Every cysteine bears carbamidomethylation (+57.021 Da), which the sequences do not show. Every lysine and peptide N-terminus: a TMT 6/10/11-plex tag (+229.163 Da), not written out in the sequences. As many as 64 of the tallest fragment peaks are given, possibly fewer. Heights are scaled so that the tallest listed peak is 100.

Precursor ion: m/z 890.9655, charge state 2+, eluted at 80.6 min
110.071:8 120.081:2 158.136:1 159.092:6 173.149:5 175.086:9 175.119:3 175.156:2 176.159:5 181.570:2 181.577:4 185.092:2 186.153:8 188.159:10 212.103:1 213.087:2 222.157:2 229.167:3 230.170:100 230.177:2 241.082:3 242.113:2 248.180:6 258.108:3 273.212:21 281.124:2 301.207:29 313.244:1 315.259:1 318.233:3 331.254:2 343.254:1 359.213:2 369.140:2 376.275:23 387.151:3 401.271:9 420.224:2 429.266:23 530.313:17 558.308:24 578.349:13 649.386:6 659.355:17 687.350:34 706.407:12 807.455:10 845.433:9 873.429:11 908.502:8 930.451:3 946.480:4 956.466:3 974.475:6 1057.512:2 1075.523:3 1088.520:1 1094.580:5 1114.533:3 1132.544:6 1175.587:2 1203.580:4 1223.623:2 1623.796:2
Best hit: AQEEWTTGAW(+15.99)K
Assignment confidence: 90%
Modifications: oxidation on W10
Mass error: -1.9 ppm
Share of listed intensity explained: 80%
Protein: Secretory carrier-associated membrane protein 5 (Scamp5, Q9JKD3)
Position in protein: 186-196
Protein's organism: Mus musculus
Measured neutral mass: 1779.916 Da
Residues the ladder does not order: none
Assignments:
110.071 8 ?
120.081 2 ?
158.136 1 ?
159.092 6 immonium W
173.149 5 ?
175.086 9 ?
175.119 3 ?
175.156 2 ?
176.159 5 ?
181.570 2 ?
181.577 4 ?
185.092 2 ?
186.153 8 ?
188.159 10 ?
212.103 1 ?
213.087 2 ?
222.157 2 ?
229.167 3 ?
230.170 100 whole tag
230.177 2 ?
241.082 3 ?
242.113 2 ?
248.180 6 ?
258.108 3 QE internal
273.212 21 a1
281.124 2 ?
301.207 29 b1
313.244 1 ?
315.259 1 ?
318.233 3 ?
331.254 2 ?
343.254 1 ?
359.213 2 ?
369.140 2 QEE-H2O internal
376.275 23 y1
387.151 3 QEE internal
401.271 9 a2
420.224 2 ?
429.266 23 b2
530.313 17 a3
558.308 24 b3
578.349 13 y2
649.386 6 y3
659.355 17 a4
687.350 34 b4
706.407 12 y4
807.455 10 y5
845.433 9 a5
873.429 11 b5
908.502 8 y6
930.451 3 ?
946.480 4 a6
956.466 3 b6-H2O
974.475 6 b6
1057.512 2 b7-H2O
1075.523 3 b7
1088.520 1 ?
1094.580 5 y7
1114.533 3 b8-H2O
1132.544 6 b8
1175.587 2 a9
1203.580 4 b9
1223.623 2 y8
1623.796 2 ?

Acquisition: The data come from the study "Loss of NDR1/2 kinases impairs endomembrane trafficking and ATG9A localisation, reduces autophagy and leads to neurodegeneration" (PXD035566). Source species: Mus musculus. Recorded for this sample: strain: C57BL/6J background; material: hippocampus; time: postnatal day 20; extract: total proteome (phospho-enrichment flow-through), high-pH reversed-phase fraction; tmt mix: 5 control and 5 Ndr1/2 double knockout hippocampi; fraction: high-pH fraction 4. Enzyme: trypsin. The instrument in this experiment was Orbitrap Eclipse; ions were fragmented by HCD.